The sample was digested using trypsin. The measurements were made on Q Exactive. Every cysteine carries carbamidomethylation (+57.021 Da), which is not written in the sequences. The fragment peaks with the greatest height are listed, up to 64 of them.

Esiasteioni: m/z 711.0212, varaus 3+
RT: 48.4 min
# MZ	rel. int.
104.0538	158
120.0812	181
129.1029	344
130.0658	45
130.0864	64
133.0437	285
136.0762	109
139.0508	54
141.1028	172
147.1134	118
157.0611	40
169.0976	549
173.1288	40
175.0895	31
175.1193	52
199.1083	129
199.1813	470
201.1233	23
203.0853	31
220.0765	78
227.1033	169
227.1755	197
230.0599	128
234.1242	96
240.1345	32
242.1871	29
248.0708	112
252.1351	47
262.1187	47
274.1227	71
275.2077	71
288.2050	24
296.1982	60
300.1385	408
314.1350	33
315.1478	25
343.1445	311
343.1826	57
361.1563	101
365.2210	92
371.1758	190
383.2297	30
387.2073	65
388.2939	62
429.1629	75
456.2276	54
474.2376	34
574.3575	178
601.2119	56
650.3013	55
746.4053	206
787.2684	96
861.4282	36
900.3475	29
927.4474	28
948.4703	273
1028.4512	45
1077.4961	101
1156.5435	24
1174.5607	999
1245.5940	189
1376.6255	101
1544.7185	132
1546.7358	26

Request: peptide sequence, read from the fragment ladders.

The precursor is at m/z 711.0212, its charge is 3+, and its neutral mass is 2130.042 Da.

y series, C-terminal end first, starting from the mass of water plus a proton (19.018):
y1 147.1134: +128.0956 = K
y2 275.2077: +128.0943 = K
y3 388.2939: +113.0862 = L/I
y? 574.3575: +186.0636 = a gap that may be W, or A + D, or E + G (this step gives no order)
y? 746.4053: +172.0478 = a gap that may be D + G (this step gives no order)
y? 861.4282: +115.0229 = D
y? 948.4703: +87.0421 = S
y? 1077.4961: +129.0258 = E
y? 1174.5607: +97.0646 = P
y? 1245.5940: +71.0333 = A
y? 1376.6255: +131.0315 = M
y? 1544.7185: +168.0930 = a gap that may be A + P (this step gives no order)
How far from the last y ion to MH+? 586.33 = a gap of unknown composition

b-ion ladder, read starting at the N-terminus, from a single proton (1.007):
b2 227.1755: +226.1682 = tentatively L/I + L/I
b3 387.2073: +160.0318 = C(+57.02)
b4 474.2376: +87.0303 = S

Joining the ladders at b 474.2376 and y 1544.7185: 113.10 = L/I

From these steps alone: <gap 226.1682>CSL<gap 168.0930>MAPESD<gap 172.0478><gap 186.0636>LKK. L is written for L/I.

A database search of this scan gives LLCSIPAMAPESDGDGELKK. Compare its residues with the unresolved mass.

The gap of 226.1682 is LL, calculated 226.168.
The gap of 168.0930 is PA, calculated 168.090.
The gap of 172.0478 is GD, calculated 172.048.
The gap of 186.0636 is GE, calculated 186.064.
The peptide's calculated mass is 2130.034 Da.

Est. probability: 0.99
What each peak is:
104.0538  imm M
129.1029  y1-H2O
130.0864  y1-NH3
133.0437  imm C(cam)
141.1028  internal PA-CO
147.1134  y1
169.0976  internal PA
173.1288  internal SI-CO
175.0895  internal AM-CO
199.1083  internal PE-CO
199.1813  a2
201.1233  internal SI
203.0853  internal AM
220.0765  internal CS-CO
227.1033  internal PE
227.1755  b2
230.0599  internal CS-H2O
242.1871  internal LK
248.0708  internal CS
274.1227  internal LC
275.2077  y2
300.1385  internal PAM
314.1350  internal PES
343.1445  internal LCS-H2O
361.1563  internal LCS
371.1758  internal PAMA
387.2073  b3
388.2939  y3
429.1629  internal PESD
456.2276  b4-H2O
474.2376  b4
574.3575  y5
601.2119  internal PESDGD
746.4053  y7
861.4282  y8
948.4703  y9
1077.4961  y10
1156.5435  y11-H2O
1174.5607  y11
1245.5940  y12
1376.6255  y13
1544.7185  y15